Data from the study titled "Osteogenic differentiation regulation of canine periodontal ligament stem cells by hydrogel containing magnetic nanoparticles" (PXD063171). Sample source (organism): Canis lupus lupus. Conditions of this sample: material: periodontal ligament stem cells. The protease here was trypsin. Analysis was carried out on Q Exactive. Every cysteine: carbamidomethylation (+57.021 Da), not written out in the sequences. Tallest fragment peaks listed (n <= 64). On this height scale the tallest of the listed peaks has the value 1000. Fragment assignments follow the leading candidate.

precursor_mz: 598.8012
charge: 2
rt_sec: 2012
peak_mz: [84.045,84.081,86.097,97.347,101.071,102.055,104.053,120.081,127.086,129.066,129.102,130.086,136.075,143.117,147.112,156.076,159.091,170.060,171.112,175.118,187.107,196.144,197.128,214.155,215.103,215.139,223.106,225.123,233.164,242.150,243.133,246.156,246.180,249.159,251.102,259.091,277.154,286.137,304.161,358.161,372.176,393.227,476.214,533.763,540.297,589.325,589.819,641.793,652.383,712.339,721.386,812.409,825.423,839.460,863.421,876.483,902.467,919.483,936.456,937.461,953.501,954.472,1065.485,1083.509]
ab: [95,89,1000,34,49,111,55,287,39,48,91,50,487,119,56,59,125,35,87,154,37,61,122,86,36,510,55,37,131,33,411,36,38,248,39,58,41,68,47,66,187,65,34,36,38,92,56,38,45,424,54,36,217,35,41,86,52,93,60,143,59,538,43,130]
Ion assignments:
immonium E-H2O 84.045
immonium L/I 86.097
immonium E 102.055
immonium F 120.081
y_1 175.118
a_2 215.139
b_2-H2O 225.123
b_2 243.133
y_2 246.156
internal-EE 259.091
internal-IDG 286.137
internal-EID 358.161
b_3 372.176
y_3 393.227
y_4 540.297
y_6 712.339
y_7 825.423
y_8-H2O 936.456
y_8 954.472
y_9 1083.509
Possible identities:
- LEEIDGFFAR, 99%
Matched intensity: 57%
Cleavages seen: 8 of 9
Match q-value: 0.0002
Protein: Sulfhydryl oxidase (QSOX1, A0A8C0PUZ8)
Protein's organism: Canis lupus
Precursor neutral mass: 1195.588 Da
Order not shown by the fragments: D5-G6